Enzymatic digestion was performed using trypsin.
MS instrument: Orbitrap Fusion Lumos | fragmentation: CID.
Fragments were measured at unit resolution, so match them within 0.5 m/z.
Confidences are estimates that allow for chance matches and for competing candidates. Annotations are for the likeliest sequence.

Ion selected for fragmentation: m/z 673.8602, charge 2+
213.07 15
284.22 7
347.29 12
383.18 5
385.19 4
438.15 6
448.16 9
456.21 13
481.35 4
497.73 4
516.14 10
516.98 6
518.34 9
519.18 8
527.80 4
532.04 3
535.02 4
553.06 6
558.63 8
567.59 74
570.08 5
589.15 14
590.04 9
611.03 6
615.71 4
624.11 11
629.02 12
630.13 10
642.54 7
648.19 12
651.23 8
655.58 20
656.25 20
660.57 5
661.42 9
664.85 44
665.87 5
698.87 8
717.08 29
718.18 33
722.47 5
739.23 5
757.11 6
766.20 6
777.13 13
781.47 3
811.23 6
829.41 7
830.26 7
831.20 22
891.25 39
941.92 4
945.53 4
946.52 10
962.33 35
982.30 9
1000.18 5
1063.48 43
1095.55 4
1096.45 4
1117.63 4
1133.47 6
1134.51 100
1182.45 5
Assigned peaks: 347.29 [y3 +SLK], 448.16 [y4 +T], 519.18 [y5 +A], 648.19 [y6 +E], 891.25 [y8 +NE], 962.33 [y9 +A], 1063.48 [y10 +T], 1134.51 [y11 +A], 567.59 [y11(2+)], 624.11 [y12(2+) +L], 213.07 [b2 +VL], 284.22 [b3 +A], 385.19 [b4 +T], 456.21 [b5 +A], 570.08 [b6 +N], 438.15 [b5-H2O], 811.23 [b8-NH3], 982.30 [b10-H2O], 1182.45 [b12-H2O], 664.85 [prec-H2O(2+)]
Proposed peptide: VLATANEEATSLK - very strong
PTMs: none; Chemical formula: C57H99N15O22; Calculated mass: 1345.7089 Da; Error: -2.3 ppm; Residues the ladder does not order: S11-K13